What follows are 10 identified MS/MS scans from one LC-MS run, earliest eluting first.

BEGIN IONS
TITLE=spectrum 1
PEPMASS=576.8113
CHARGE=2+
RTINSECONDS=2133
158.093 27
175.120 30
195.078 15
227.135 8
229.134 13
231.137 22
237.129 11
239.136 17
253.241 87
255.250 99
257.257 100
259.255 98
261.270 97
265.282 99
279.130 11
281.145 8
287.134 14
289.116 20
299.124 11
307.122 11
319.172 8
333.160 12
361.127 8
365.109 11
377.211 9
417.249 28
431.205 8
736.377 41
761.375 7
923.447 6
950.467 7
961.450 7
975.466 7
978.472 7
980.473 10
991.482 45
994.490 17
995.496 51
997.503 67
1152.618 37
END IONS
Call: [TMTpro]-SQTDIER
Match confidence: good
Elemental formula: C41[13C]7H82N12[15N]2O18; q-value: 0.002; Measured neutral mass: 1151.608 Da
Identified fragments:
ion	m/z
y1-17	158.09
y1	175.12
y2-17	287.13
y3	417.25
b4	736.38
y6	761.38
precursor	1152.62

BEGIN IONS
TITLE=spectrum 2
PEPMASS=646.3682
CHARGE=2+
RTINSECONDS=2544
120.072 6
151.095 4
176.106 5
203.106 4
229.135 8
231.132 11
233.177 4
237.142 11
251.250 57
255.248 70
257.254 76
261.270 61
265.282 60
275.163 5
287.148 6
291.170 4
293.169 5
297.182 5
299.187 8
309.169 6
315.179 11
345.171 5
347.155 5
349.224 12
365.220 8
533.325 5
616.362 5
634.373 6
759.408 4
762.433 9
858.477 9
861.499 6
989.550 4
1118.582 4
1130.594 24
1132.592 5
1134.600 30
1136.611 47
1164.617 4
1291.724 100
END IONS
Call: [TMTpro]-EVTQVQQR
Match confidence: good
Elemental formula: C48[13C]7H95N15[15N]2O18; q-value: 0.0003; Measured neutral mass: 1290.722 Da
Identified fragments:
ion	m/z
b2	533.33
b3-18	616.36
b3	634.37
y6	759.41
b4	762.43
y7	858.48
b5	861.50
b6	989.55
precursor	1291.72

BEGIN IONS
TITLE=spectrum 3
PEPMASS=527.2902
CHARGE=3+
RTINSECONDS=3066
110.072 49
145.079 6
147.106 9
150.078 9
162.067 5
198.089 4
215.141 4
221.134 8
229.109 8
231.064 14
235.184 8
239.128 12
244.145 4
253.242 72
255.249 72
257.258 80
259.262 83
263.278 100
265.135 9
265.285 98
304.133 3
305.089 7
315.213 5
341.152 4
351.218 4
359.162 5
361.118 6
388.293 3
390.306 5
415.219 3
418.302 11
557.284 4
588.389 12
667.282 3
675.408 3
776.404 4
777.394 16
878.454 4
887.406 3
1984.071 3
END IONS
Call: [TMTpro]-LEDDQSHK[TMTpro]
Match confidence: good
Elemental formula: C55[13C]14H112N14[15N]4O23; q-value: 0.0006; Measured neutral mass: 1578.849 Da
Identified fragments:
ion	m/z
imm H	110.07
a1	390.31
b1	418.30
y2	588.39
y3	675.41
b4	777.39

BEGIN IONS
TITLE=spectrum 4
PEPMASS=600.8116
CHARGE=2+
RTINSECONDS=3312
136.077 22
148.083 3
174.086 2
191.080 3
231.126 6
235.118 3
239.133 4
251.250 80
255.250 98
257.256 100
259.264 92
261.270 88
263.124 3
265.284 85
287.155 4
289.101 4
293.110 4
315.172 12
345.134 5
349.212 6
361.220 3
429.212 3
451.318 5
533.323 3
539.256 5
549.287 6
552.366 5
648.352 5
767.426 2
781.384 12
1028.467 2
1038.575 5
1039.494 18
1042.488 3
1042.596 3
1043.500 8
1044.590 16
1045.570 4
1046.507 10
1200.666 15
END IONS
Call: [TMTpro]-DLESNYR
Match confidence: good
Elemental formula: C45[13C]7H82N12[15N]2O18; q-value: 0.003; Measured neutral mass: 1199.609 Da
Identified fragments:
ion	m/z
imm Y	136.08
b2	533.32
y4	539.26
y6	781.38

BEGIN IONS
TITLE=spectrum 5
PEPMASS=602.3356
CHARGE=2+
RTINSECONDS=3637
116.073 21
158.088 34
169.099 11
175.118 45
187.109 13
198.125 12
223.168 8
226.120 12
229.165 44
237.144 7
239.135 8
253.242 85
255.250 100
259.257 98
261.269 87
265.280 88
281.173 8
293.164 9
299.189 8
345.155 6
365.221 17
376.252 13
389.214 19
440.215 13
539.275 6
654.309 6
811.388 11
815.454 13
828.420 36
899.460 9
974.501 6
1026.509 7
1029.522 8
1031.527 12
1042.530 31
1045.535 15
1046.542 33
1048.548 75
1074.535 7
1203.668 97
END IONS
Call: [TMTpro]-APQVDVDR
Match confidence: good
Elemental formula: C45[13C]7H87N13[15N]2O17; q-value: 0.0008; Measured neutral mass: 1202.657 Da
Identified fragments:
ion	m/z
y1	175.12
b1	376.25
y3	389.21
y7-17	811.39
b5	815.45
y7	828.42
precursor	1203.67

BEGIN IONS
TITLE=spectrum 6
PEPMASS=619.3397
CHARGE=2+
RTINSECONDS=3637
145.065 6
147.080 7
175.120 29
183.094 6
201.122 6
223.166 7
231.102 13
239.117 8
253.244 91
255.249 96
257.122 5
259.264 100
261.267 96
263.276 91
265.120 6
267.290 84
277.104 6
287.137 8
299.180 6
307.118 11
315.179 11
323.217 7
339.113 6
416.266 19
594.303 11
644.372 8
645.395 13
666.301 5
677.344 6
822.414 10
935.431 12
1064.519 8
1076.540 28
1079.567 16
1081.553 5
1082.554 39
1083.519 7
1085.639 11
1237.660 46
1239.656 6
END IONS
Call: [TMTpro]-SSDIDLQR
Match confidence: good
Elemental formula: C45[13C]7H89N13[15N]2O19; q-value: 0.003; Measured neutral mass: 1236.665 Da
Identified fragments:
ion	m/z
y1	175.12
y3	416.27
b3	594.30
y5	644.37
b5	822.41

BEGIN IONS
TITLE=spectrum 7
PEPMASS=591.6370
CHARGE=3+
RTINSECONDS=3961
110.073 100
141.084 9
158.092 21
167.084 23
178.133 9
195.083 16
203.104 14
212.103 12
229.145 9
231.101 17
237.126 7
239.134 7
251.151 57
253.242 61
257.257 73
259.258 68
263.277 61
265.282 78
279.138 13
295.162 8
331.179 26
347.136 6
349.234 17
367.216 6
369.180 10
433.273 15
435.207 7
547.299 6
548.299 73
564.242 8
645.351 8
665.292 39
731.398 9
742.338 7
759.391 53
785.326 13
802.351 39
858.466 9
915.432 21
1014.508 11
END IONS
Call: [TMTpro]-QDPNVLHTEEMR
Match confidence: firm
Elemental formula: C68[13C]7H122N20[15N]2O25S; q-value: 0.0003; Measured neutral mass: 1771.889 Da
Identified fragments:
ion	m/z
imm H	110.07
y1-17	158.09
b1	433.27
y3	435.21
b2	548.30
y4	564.24
b3	645.35
y5	665.29
a4	731.40
b4	759.39
y6-17	785.33
y6	802.35
b5	858.47
y7	915.43
y8	1014.51

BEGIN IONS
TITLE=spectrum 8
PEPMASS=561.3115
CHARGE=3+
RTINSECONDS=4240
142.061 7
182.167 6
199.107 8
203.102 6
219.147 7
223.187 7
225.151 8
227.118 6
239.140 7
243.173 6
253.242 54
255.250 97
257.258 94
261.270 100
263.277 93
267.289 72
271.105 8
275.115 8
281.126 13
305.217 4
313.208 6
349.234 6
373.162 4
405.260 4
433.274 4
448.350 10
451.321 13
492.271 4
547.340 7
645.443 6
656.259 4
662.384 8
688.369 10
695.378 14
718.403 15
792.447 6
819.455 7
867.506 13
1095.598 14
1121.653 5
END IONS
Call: [TMTpro]-ELNGTAPEDK[TMTpro]
Match confidence: good
Elemental formula: C60[13C]14H122N14[15N]4O25; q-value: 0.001; Measured neutral mass: 1680.913 Da
Identified fragments:
ion	m/z
intact tag	305.22
y1	451.32
b2	547.34
y3	695.38
b4	718.40
y4	792.45
b5	819.46

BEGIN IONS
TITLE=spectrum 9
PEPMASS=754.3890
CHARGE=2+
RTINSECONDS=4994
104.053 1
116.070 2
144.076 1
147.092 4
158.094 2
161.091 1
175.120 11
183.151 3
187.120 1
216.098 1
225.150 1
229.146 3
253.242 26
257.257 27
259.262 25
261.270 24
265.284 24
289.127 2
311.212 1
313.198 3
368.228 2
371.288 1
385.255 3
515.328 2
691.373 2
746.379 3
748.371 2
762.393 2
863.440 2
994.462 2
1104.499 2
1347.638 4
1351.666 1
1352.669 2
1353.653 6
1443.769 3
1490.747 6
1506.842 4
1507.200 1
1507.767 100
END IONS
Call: [TMTpro]-VNEDTMEPLR
Match confidence: good
Elemental formula: C57[13C]7H107N15[15N]2O22S; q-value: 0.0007; Measured neutral mass: 1506.763 Da
Identified fragments:
ion	m/z
imm M	104.05
y1-17	158.09
y1	175.12
y3-17	368.23
y3	385.26
y6	746.38
b4	762.39
b5	863.44
y9	1104.50
precursor	1507.77

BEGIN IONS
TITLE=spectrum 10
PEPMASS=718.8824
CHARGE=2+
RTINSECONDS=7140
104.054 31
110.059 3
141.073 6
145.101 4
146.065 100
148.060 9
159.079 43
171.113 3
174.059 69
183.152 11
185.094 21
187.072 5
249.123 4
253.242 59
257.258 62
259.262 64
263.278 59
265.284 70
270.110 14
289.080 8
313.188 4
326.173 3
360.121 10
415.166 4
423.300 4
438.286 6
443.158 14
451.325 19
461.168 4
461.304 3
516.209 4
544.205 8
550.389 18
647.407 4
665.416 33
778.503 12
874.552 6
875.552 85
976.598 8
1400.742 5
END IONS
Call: [Acetyl]-MDATTPLDVK[TMTpro]
Match confidence: firm
Elemental formula: C56[13C]7H106N12[15N]2O21S; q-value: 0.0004; Measured neutral mass: 1435.750 Da
Identified fragments:
ion	m/z
imm M	104.05
a1	146.07
b1	174.06
int. DA	187.07
b2	289.08
int. PLD	326.17
b3	360.12
y5^2	438.29
b4-18	443.16
y1	451.33
b4	461.17
b5-18	544.21
y2	550.39
y3-18	647.41
y3	665.42
y4	778.50
y5	875.55
y6	976.60

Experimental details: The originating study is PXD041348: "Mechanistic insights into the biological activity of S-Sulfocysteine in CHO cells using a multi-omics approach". Sample: Cricetulus griseus. Proteins were digested with trypsin. Data acquired on timsTOF Pro.